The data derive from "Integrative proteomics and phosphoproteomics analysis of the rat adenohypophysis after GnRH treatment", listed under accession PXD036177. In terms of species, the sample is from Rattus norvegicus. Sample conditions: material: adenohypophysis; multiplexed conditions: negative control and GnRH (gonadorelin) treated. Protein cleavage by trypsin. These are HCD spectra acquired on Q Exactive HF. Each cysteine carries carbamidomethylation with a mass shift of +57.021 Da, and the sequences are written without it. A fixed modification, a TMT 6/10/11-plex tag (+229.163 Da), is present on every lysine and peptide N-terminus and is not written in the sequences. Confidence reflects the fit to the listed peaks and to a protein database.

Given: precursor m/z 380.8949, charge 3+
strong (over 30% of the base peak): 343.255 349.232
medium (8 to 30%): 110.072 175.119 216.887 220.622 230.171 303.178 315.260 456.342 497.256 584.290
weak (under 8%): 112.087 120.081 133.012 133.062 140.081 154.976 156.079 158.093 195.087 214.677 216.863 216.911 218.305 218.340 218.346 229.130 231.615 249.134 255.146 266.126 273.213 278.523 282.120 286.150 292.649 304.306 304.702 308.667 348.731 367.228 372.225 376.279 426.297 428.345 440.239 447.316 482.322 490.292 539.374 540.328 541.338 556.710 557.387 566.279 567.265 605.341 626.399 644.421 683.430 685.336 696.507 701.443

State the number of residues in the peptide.
The peptide is 8 residues long.

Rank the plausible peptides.
1) IITSGHQR (99%)

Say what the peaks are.
imm(H) at 110.072, imm(R-NH3) at 112.087, y_1-NH3+ at 158.093, y_1+ at 175.119, int GH at 195.087, y_3++ at 220.622, cleaved tag at 230.171, y_4++ at 249.134, int HQ at 266.126, int SGH at 282.120, y_2-NH3+ at 286.150, y_5++ at 292.649, y_2+ at 303.178, a_1+ at 315.260, b_1+ at 343.255, a_2+ at 428.345, y_3+ at 440.239, b_2+ at 456.342, y_4+ at 497.256, b_3-H2O+ at 539.374, b_3+ at 557.387, y_5-H2O+ at 566.279, y_5-NH3+ at 567.265, y_5+ at 584.290, b_4-H2O+ at 626.399, b_4+ at 644.421, b_5-H2O+ at 683.430, y_6+ at 685.336, b_5+ at 701.443

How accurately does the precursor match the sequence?
From the calculated m/z, 380.8944, an error of +1.3 ppm follows.

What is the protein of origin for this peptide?
HID1 domain containing (Hid1, D4A0C3), residues 469 to 476; number of other genes with the same peptide: 1.